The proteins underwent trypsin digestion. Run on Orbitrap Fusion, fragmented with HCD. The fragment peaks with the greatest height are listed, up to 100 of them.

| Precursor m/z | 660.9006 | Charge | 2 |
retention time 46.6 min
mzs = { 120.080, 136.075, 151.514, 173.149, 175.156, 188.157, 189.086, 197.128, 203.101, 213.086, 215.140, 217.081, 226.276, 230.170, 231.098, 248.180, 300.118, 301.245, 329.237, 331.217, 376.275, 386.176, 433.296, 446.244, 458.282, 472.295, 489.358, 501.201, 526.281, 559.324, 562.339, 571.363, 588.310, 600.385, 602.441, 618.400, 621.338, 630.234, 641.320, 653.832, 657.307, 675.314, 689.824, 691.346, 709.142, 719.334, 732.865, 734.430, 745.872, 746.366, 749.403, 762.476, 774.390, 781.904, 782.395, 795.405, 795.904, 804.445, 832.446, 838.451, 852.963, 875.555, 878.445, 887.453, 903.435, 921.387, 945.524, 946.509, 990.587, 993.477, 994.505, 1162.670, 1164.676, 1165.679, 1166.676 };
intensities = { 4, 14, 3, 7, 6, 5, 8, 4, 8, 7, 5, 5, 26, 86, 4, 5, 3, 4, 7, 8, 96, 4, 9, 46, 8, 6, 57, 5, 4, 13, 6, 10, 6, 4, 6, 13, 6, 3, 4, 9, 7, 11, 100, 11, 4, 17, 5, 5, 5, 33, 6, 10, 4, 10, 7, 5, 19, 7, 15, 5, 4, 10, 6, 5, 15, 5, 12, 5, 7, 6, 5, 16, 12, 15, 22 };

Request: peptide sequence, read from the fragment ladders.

Precursor m/z 660.9006, charge 2+, neutral mass 1319.787 Da.

y series from the C-terminal end, starting value H2O + H+ (19.018):
y1 376.275: +357.257 = K(+229.16)
y2 489.358: +113.083 = L/I
y3 602.441: +113.083 = L/I
y4 762.476: +160.035 = C(+57.02)
y5 875.555: +113.079 = L/I
y6 990.587: +115.032 = D
Difference between MH+ and the last y ion: 330.21 = T with the terminal +229.16

b ions read from the N-terminal end; the starting point is a proton (1.007):
b1 331.217: +330.210 = T with the terminal +229.16
b2 446.244: +115.027 = D
b3 559.324: +113.080 = L/I
b5 832.446: +273.122 = perhaps C(+57.02) + L/I, or S + W (order unknown)
b6 945.524: +113.078 = L/I
Delta (MH+ - H2O - last b): 357.26 = K(+229.16)

The peptide (tmt)-TDIC(cam)LLK(tmt) is the match, with a theoretical mass of 1319.789 Da. The steps do not tell L from I, so the letters chosen there are not shown by the ladders.

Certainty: confident
Assignments: intact tag (230.170), b1 (331.217), y1 (376.275), b2 (446.244), y2 (489.358), b3 (559.324), y3 (602.441), y4 (762.476), a5 (804.445), b5 (832.446), y5 (875.555), b6 (945.524), y6 (990.587)